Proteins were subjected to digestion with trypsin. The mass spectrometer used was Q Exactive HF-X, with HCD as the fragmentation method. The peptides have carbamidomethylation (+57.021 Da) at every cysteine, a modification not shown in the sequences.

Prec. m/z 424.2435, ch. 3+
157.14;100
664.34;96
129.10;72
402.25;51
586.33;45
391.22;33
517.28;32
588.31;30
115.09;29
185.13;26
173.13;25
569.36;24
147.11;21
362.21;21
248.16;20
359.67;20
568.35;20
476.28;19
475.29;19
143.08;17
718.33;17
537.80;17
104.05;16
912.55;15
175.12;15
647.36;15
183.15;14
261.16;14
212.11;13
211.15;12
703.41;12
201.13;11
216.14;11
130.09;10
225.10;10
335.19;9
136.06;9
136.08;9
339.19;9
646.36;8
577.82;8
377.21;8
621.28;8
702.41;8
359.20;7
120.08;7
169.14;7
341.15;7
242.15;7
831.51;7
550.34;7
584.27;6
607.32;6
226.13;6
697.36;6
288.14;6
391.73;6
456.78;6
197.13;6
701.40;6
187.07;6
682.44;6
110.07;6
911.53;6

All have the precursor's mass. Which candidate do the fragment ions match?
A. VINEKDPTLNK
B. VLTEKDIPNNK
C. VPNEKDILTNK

Candidate C, VPNEKDILTNK. Matched b and y ion counts: 4 for A, 3 for B and 8 for C.

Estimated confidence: 0.99
Peak annotations: 129.10 is y1-H2O, 130.09 is y1-NH3, 147.11 is y1, 169.14 is a2, 197.13 is b2, 261.16 is y2, 362.21 is y3, 391.22 is y10+++, 475.29 is y4, 537.80 is y9++, 577.82 is y10-NH3++, 586.33 is y10++, 703.41 is y6, 831.51 is y7